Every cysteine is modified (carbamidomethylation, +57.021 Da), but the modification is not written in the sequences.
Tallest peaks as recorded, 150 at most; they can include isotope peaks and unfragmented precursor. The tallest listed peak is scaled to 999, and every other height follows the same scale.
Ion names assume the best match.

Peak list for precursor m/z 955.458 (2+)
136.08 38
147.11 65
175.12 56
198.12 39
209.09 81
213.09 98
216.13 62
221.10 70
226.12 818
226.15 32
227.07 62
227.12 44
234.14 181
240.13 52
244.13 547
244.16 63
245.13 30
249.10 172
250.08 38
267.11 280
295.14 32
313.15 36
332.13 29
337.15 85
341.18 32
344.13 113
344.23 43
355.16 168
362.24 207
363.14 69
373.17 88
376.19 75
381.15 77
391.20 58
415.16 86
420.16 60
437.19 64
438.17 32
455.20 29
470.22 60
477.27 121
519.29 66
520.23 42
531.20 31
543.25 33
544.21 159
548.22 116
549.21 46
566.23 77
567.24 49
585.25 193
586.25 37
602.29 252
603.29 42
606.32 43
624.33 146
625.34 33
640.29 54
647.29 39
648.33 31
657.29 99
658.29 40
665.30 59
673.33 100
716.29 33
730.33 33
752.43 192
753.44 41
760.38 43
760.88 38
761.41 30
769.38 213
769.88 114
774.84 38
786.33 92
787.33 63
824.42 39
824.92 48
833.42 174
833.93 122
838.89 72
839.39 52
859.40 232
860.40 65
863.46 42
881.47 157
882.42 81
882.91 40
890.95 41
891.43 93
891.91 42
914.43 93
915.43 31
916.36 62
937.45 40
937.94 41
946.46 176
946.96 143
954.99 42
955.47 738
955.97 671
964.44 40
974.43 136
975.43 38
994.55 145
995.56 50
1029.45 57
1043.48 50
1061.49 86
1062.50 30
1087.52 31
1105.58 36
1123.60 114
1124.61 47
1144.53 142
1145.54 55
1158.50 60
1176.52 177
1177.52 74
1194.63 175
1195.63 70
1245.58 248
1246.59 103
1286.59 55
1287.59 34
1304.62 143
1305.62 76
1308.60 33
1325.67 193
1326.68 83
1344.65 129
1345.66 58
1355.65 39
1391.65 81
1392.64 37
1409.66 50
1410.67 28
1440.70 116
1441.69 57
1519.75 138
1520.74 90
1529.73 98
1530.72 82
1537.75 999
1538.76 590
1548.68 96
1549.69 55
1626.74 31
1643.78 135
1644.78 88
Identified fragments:
147.11: y1 +K
234.14: y2 +S
362.24: y3 +K
477.27: y4 +D
624.33: y5 +F
752.43: y6 +K
881.47: y7 +E
994.55: y8 +I
1123.60: y9 +E
1194.63: y10 +A
1325.67: y11 +M
1440.70: y12 +D
1537.75: y13 +P
769.38: y13^2
833.42: y14^2 +K
890.95: y15^2 +D
373.17: b3 +(ac)-SDK
470.22: b4 +P
585.25: b5 +D
716.29: b6 +M
1029.45: b9 +AEI
1158.50: b10 +E
1286.59: b11 +K
1548.68: b13 +FD
774.84: b13^2
838.89: b14^2 +K
216.13: y2-H2O
344.23: y3-H2O
606.32: y5-H2O
863.46: y7-H2O
1105.58: y9-H2O
1519.75: y13-H2O
760.38: y13-H2O^2
824.42: y14-H2O^2
824.92: y14-NH3^2
227.07: b2-H2O
355.16: b3-H2O
946.46: p-H2O^2
955.47: p^2
213.09: int PD
226.15: int KP
244.13: int DK
332.13: int MAE
341.18: int DKP
344.13: int PDM
391.20: int KFD
415.16: int PDMA
519.29: int KFDK
544.21: int PDMAE
657.29: int PDMAEI
245.13: int DK isotope
586.25: b5 isotope
625.34: y5 isotope
658.29: int PDMAEI isotope
753.44: y6 isotope
760.88: y13-H2O^2 isotope
769.88: y13^2 isotope
833.93: y14^2 isotope
839.39: b14^2 isotope
946.96: p-H2O^2 isotope
955.97: p^2 isotope
995.56: y8 isotope
1124.61: y9 isotope
1195.63: y10 isotope
1287.59: b11 isotope
1326.68: y11 isotope
1520.74: y13-H2O isotope
1538.76: y13 isotope
1549.69: b13 isotope
Suggested sequence: (ac)-SDKPDMAEIEKFDKSK
Match probability: 99%
Other candidates: none close
PTMs: acetylation on the N-terminus
Molecular formula: C82H132N20O30S
Matched intensity: 58%
Backbone bonds with an ion: 15 of 15

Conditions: The material is from Homo sapiens. Digestion: trypsin. Fragmentation | HCD.